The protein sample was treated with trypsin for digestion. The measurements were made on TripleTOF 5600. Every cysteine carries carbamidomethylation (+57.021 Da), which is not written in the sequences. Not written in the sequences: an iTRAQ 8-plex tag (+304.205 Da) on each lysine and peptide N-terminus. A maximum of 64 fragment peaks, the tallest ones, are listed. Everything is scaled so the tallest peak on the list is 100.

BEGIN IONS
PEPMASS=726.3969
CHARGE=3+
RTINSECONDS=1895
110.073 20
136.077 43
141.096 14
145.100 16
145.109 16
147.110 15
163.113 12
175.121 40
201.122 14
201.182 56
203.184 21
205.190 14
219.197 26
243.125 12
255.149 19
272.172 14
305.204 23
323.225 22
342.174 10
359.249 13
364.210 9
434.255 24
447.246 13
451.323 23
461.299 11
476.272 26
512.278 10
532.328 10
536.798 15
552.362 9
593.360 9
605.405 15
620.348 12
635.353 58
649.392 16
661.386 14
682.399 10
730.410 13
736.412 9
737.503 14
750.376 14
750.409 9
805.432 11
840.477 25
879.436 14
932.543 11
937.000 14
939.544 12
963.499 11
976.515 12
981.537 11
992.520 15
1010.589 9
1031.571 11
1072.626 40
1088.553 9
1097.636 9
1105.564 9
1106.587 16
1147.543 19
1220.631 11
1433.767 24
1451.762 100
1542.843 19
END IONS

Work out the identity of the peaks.
mz,ion
136.077,imm. Y
175.121,y1
255.149,y2-NH3
272.172,y2
342.174,y3-NH3
593.360,b5++
635.353,y5
737.503,b1
750.376,y6
879.436,y7
992.520,y8
1072.626,b4
1088.553,y9-NH3
1220.631,y10
1542.843,b8

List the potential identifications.
KGYDIIEDLYSPR (high)

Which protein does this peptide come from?
Importin N-terminal domain-containing protein (Ahy_A04g017260, A0A445DAJ0), residues 375 to 387 (shared; other genes: 1).

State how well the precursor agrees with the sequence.
Theory gives m/z 726.4069; the error is then -13.8 ppm.

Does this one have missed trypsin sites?
Yes: after K1 (1 in all).

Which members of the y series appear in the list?
y1, y2, y5, y6, y7, y8 and y10.